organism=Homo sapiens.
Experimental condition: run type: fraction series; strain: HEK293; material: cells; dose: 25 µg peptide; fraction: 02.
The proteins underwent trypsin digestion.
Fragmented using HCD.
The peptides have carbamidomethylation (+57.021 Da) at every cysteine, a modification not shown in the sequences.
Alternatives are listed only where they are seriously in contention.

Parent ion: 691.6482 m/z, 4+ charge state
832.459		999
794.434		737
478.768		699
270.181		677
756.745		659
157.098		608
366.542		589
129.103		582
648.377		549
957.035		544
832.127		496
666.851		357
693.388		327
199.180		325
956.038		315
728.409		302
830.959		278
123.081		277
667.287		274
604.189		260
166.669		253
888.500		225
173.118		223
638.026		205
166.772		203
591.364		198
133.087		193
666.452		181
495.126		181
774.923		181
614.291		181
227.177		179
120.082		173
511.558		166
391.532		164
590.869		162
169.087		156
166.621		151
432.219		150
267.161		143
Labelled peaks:
* 173.12 = y_3++
* 590.87 = y_11++
* 648.38 = y_12++
* 830.96 = y_15++
* 956.04 = y_17++
* 756.75 = y_20+++
* 794.43 = y_21+++
* 832.13 = y_22+++
* 157.10 = b_1
* 270.18 = b_2
* 129.10 = a_1
* 832.46 = y_22+++ M+1
Suggested sequence: [Carbamyl]-LIILDEIHLLHDDRGPVLEALVAR [very likely]
Mods: carbamylation on the N-terminus | Chemical formula: C124H207N35O36 | Explained intensity: 46% | Bonds covered: 9 of 23 | Protein's organism: Homo sapiens | Measured neutral mass: 2762.564 Da | Order not shown by the fragments: D5-I7, H8-L9, L10-D12, R14-L21, V22-R24